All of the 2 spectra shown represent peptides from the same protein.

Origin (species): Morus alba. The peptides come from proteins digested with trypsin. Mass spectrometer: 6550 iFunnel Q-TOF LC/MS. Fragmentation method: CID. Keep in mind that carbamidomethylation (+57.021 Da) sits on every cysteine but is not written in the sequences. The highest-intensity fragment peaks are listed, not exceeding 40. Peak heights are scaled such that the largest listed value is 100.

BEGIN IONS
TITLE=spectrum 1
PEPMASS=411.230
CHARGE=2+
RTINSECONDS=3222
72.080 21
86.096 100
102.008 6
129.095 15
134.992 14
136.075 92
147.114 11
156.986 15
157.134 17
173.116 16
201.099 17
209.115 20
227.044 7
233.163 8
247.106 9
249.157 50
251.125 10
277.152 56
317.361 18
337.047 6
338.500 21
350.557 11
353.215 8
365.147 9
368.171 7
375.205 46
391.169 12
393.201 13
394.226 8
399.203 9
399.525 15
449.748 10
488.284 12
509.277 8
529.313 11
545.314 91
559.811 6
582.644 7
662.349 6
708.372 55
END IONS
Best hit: LYGLPMK
Assignment confidence: 90%
Peak identities: 147.114 y1 +K; 375.205 y3 +PM; 488.284 y4 +L; 545.314 y5 +G; 708.372 y6 +Y; 277.152 b2 +LY; 249.157 a2; 399.203 internal-GLPM; 86.096 immonium L/I; 136.075 immonium Y

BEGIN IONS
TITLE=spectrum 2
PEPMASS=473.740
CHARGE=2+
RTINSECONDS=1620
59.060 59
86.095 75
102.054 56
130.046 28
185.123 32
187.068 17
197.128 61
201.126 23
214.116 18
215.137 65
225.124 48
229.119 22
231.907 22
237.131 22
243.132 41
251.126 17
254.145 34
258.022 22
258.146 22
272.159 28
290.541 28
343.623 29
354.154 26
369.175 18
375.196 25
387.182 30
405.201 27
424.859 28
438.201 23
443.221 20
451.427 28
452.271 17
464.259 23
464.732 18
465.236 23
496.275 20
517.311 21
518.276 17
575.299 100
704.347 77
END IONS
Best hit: ELEGLEEK
Assignment confidence: 95%
Peak identities: 405.201 y3 +EEK; 518.276 y4 +L; 575.299 y5 +G; 704.347 y6 +E; 243.132 b2 +EL; 258.146 y2-H2O; 387.182 y3-H2O; 251.126 y4-NH3^2+; 225.124 b2-H2O; 102.054 a1; 215.137 a2; 464.732 p-H2O^2+; 86.095 immonium L/I

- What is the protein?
  argininosuccinate synthase (L484_002180, W9S1K2, Morus notabilis).

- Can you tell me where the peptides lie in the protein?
  ELEGLEEK (62-69), LYGLPMK (396-402).

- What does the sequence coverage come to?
  15 of 925 residues, which is 2%.